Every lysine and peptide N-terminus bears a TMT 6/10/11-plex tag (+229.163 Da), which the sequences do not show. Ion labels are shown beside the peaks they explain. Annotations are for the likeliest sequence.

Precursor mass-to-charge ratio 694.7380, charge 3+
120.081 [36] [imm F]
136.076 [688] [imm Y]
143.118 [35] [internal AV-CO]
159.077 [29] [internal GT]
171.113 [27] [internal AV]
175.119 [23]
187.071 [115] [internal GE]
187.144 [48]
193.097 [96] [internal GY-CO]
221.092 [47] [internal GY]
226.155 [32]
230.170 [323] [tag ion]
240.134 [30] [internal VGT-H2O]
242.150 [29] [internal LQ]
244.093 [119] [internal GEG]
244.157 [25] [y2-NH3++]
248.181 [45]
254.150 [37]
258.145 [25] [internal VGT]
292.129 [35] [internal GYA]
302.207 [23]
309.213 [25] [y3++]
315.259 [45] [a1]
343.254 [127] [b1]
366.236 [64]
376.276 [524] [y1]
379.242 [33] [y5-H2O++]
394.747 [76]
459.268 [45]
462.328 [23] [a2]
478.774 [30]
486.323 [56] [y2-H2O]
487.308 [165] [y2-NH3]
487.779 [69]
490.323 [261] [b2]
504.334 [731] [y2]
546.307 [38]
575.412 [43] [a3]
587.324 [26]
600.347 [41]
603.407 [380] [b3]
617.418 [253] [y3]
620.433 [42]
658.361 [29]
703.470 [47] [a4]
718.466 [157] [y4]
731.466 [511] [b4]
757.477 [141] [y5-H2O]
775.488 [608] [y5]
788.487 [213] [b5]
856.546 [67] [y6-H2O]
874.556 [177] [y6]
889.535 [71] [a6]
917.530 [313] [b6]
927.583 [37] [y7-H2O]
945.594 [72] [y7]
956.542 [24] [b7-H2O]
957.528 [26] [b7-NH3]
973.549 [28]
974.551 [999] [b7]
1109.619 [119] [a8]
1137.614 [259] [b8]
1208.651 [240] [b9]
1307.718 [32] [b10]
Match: LFLQGEGYAVGTLQK
Match probability: 99%
Mods: only the fixed ones
Theoretical neutral mass: 2081.1927 Da
Intensity explained: 92%
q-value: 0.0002
From protein: GH02495p (MESK2, Q8T0V2)
Protein positions: 412-426
Precursor neutral mass: 2081.192 Da
Order not fixed by the main ion series: none

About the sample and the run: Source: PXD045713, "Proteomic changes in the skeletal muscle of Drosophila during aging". Material from Drosophila melanogaster was analysed. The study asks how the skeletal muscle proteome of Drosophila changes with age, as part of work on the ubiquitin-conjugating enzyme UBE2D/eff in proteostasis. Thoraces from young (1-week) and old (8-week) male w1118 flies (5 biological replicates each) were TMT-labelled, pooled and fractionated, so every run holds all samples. Experimental condition: run type: fraction series; strain: w1118; material: thorax (skeletal muscle), male; mixed conditions: age 1 week and 8 weeks; fraction: 13. Proteolysis was carried out with trypsin. Instrument = Orbitrap Fusion; fragmentation = HCD.